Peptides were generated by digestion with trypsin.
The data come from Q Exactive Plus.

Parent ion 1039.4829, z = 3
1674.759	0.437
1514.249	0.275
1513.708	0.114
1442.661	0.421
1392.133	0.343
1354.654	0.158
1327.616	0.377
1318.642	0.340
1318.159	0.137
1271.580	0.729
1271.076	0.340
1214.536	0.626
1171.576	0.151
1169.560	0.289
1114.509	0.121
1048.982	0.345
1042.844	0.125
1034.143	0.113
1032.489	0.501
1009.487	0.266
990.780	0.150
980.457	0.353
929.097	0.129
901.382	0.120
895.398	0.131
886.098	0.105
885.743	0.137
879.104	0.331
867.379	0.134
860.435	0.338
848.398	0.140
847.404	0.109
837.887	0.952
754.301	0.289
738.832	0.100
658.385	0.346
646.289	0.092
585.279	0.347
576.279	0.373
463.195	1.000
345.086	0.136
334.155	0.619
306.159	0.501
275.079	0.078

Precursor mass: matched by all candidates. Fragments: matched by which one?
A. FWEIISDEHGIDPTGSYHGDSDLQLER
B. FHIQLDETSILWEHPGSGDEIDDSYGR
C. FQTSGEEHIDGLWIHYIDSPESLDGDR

Answer: A
b and y ions matched in the spectrum: 19 for A, 0 for B and 2 for C.

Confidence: very high
Fragment assignments: a2 = 306.159; b2 = 334.155; b3 = 463.195; b4 = 576.279; y10^2+ = 585.279; y5 = 658.385; y13^2+ = 738.832; y15^2+ = 837.887; y7 = 860.435; y16^2+ = 895.398; y18^2+ = 980.457; y9 = 1032.489; y19^2+ = 1048.982; y10 = 1169.560; b10 = 1214.536; y23^2+ = 1271.076; y23^2+ isotope = 1271.580; b11 = 1327.616; y25^2+ = 1392.133; b12 = 1442.661; y15 = 1674.759